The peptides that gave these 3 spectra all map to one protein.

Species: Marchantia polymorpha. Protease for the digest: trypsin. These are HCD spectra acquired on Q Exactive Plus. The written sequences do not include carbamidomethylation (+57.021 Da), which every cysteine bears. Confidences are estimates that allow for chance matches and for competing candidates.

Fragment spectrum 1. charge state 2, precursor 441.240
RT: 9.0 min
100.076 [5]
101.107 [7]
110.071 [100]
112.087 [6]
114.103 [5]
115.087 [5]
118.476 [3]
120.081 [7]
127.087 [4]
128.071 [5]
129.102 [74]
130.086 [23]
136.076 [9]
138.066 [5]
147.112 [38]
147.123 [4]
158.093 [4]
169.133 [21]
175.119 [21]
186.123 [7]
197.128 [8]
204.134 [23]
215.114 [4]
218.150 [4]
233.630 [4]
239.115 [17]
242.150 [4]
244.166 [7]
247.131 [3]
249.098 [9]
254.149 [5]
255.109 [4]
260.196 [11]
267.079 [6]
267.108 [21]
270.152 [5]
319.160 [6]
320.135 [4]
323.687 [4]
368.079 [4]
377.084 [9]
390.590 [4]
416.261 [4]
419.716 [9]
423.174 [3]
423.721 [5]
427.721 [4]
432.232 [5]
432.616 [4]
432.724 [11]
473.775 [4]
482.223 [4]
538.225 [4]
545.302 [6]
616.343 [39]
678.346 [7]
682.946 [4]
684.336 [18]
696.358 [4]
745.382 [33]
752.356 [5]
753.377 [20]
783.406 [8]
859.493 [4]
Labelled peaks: a1 = 101.107, y1-H2O = 129.102, y1-NH3 = 130.086, immonium Y = 136.076, y1 = 147.112, b2 = 186.123, y2 = 204.134, y3 = 319.160, precursor-H2O^2 = 432.232, precursor-NH3^2 = 432.724, y4 = 482.223, b5-H2O = 545.302, b6 = 678.346, y6 = 696.358, y7 = 753.377
Top candidate: KGTIYDGK
Conf.: confident, 99%
Likely interfering peptide: HEAEALGR (2+), giving y1 = 175.119, b2 = 267.108, y4 = 416.261, b5 = 538.225, y6 = 616.343, y7 = 745.382

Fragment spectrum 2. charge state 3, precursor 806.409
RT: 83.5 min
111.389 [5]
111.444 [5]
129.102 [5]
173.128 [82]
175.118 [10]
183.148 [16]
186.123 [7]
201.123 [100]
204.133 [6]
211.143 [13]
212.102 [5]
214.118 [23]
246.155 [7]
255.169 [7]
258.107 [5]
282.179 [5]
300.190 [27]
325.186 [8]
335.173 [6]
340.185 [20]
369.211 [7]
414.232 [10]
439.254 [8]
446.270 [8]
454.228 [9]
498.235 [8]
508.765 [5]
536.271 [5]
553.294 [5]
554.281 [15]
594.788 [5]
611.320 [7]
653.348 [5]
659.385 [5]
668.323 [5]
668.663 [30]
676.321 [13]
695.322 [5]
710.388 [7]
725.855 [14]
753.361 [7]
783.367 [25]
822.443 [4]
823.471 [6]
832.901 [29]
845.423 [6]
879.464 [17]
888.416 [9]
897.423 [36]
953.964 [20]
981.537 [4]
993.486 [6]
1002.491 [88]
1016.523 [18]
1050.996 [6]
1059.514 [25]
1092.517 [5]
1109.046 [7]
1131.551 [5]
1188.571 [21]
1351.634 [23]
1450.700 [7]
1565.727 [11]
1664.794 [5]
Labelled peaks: a2 = 173.128, y1 = 175.118, PL-CO internal = 183.148, VN-CO internal = 186.123, b2 = 201.123, PL internal = 211.143, NP internal = 212.102, VN internal = 214.118, y2 = 246.155, b3-H2O = 282.179, b3 = 300.190, NPL internal = 325.186, PLE internal = 340.185, b4 = 414.232, PLEV internal = 439.254, y4 = 446.270, NPLE internal = 454.228, y9^2 = 508.765, PLEVD internal = 554.281, y11^2 = 594.788, PLEVDV internal = 653.348, y6 = 659.385, y12^2 = 676.321, y13^2 = 725.855, y14^2 = 783.367, y7 = 822.443, y15^2 = 832.901, y8 = 879.464, y16-H2O^2 = 888.416, y16^2 = 897.423, y17^2 = 953.964, y18-H2O^2 = 993.486, y18^2 = 1002.491, y9 = 1016.523, y19-NH3^2 = 1050.996, y19^2 = 1059.514, y20^2 = 1109.046, y10 = 1131.551, y11 = 1188.571, y12 = 1351.634, y13 = 1450.700, y14 = 1565.727, y15 = 1664.794
Top candidate: SLVNPLEVDVYGDHGYNVTVAR
Conf.: confident, 99%

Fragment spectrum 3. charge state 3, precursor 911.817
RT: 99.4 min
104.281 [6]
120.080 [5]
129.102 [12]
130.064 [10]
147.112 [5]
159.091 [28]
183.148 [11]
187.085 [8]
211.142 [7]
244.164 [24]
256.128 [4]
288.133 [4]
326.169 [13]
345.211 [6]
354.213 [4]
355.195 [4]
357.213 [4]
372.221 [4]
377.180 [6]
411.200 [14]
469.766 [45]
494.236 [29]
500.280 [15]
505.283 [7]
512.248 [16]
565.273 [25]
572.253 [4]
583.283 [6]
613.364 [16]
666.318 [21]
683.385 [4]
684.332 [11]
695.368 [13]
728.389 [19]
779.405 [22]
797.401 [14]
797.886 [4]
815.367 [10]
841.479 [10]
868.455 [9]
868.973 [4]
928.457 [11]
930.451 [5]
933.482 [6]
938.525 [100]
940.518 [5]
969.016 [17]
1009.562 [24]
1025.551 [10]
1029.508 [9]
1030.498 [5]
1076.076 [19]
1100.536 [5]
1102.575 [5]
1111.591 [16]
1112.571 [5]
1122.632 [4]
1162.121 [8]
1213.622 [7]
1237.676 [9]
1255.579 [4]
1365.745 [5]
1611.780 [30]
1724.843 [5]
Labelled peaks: y1-H2O = 129.102, y1 = 147.112, immonium W = 159.091, PL-CO internal = 183.148, PL internal = 211.142, y2 = 244.164, WT internal = 288.133, PLD internal = 326.169, y3-H2O = 354.213, y3-NH3 = 355.195, LKD internal = 357.213, y3 = 372.221, b3 = 411.200, y9^2 = 469.766, b4-H2O = 494.236, y5 = 500.280, y10^2 = 505.283, b4 = 512.248, b5-H2O = 565.273, b5 = 583.283, y6 = 613.364, b6-H2O = 666.318, y13^2 = 683.385, b6 = 684.332, y7 = 728.389, b7-H2O = 779.405, b14-NH3^2 = 797.886, y8 = 841.479, b8 = 868.455, y16^2 = 868.973, y17^2 = 933.482, y9 = 938.525, y18^2 = 969.016, y10 = 1009.562, y19^2 = 1025.551, y20^2 = 1076.076, y21^2 = 1111.591, y22^2 = 1162.121, y12 = 1237.676, b11 = 1255.579, b14 = 1611.780
Top candidate: [-17.0265]-QIWTATLAEEELKDLAPLDLGAQPK
Conf.: confident, 99%

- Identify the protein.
  Anaphase-promoting complex subunit 4 WD40 domain-containing protein (AXG93_4448s1090, A0A176VCS9).

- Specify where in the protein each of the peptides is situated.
  SLVNPLEVDVYGDHGYNVTVAR (43-64), KGTIYDGK (245-252), QIWTATLAEEELKDLAPLDLGAQPK (424-448).

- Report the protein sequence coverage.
  Of the 645 residues in the protein, the peptides cover 55, or 9%.